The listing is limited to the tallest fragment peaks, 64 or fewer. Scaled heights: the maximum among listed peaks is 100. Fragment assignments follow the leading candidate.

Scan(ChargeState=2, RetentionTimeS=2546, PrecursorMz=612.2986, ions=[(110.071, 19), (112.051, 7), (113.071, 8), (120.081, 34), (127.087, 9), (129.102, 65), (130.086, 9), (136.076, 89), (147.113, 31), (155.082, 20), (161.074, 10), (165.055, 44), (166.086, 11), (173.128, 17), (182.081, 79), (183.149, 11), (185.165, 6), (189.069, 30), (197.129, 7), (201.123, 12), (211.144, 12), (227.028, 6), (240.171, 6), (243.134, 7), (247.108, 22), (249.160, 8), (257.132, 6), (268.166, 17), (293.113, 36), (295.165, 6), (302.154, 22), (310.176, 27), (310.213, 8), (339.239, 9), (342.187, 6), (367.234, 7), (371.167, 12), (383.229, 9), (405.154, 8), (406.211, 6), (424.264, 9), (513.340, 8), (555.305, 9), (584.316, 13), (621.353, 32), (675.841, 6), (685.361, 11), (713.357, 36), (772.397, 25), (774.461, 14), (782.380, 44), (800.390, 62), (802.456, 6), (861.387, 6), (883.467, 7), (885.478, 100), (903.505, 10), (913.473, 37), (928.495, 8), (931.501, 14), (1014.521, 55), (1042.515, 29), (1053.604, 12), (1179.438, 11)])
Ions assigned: 182.081 (y1 +Y); 342.187 (b3 +GQR); 584.316 (b5 +LE); 713.357 (b6 +E); 800.390 (b7 +S); 913.473 (b8 +L); 1042.515 (b9 +E); 293.113 (y2-H2O); 782.380 (b7-H2O); 685.361 (a6); 772.397 (a7); 885.478 (a8); 1014.521 (a9); 136.076 (Y immonium)
Hits: {"GQRLEESLEY": "99%"}
Mods: none
Theoretical neutral mass: 1222.5830 Da
Mass error: -0.3 ppm
Explained intensity: 47%
Cleavages seen: 6 of 9
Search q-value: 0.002
From protein: Spectrin alpha chain, non-erythrocytic 1 (SPTAN1, Q13813)
Residues the ladder does not order: G1-R3, L4-E5

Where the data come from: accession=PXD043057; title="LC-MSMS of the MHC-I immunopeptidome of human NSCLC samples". Source species: Homo sapiens. Conditions of this sample: material: lung tumor tissue; clinical group: non-small cell lung carcinoma; extract: MHC class I immunoprecipitation (W6/32), eluted peptides. Digestion: none; peptides measured without protease treatment. For these measurements the instrument was orbitrap.